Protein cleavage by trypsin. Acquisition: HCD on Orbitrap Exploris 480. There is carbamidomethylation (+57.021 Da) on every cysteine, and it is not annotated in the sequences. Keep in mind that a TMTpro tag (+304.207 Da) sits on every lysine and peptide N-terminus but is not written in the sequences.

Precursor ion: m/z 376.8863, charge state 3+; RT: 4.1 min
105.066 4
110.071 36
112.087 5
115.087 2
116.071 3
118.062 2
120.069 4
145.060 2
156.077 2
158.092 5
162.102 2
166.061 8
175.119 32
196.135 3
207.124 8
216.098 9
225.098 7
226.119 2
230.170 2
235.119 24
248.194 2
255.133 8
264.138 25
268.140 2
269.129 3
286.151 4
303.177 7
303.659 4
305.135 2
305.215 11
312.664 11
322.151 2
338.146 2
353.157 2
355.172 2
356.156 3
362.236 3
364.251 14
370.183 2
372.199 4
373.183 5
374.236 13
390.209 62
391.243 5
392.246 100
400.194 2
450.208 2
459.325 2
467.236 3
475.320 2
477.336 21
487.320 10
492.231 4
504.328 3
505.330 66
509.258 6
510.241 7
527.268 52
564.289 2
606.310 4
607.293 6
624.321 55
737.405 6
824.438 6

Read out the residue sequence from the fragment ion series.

The uncharged mass of the precursor at m/z 376.8863 (3+) is 1127.637 Da.

y ladder from the C-terminus, baseline water + proton = 19.018:
y1 175.119: +156.101 = R
y2 303.177: +128.058 = Q
y3 390.209: +87.032 = S
y4 527.268: +137.059 = H
y5 624.321: +97.053 = P
y6 737.405: +113.084 = L/I
Beyond the last y ion, up to the whole peptide (MH+): 391.24 = S with the terminal +304.21

Reading the b ions from the N-terminus, with a proton (1.007) as the start:
b1 392.246: +391.239 = S with the terminal +304.21
b2 505.330: +113.084 = L/I

The match is SLPHSQR (calculated mass 1127.637 Da). These steps cannot tell L from I.

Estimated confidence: 0.99
Peak annotations: 110.07 = imm. H | 112.09 = imm. R-NH3 | 158.09 = y(1)-NH3 | 175.12 = y(1) | 207.12 = int. PH-CO | 216.10 = int. SQ | 225.10 = int. HS | 235.12 = int. PH | 255.13 = y(4)-H2O++ | 264.14 = y(4)++ | 286.15 = y(2)-NH3 | 303.18 = y(2) | 303.66 = y(5)-H2O++ | 305.22 = cleaved tag | 312.66 = y(5)++ | 322.15 = int. PHS | 353.16 = int. HSQ | 364.25 = a(1) | 372.20 = y(3)-H2O | 373.18 = y(3)-NH3 | 390.21 = y(3) | 392.25 = b(1) | 450.21 = int. PHSQ | 477.34 = a(2) | 487.32 = b(2)-H2O | 505.33 = b(2) | 509.26 = y(4)-H2O | 510.24 = y(4)-NH3 | 527.27 = y(4) | 606.31 = y(5)-H2O | 607.29 = y(5)-NH3 | 624.32 = y(5) | 737.41 = y(6)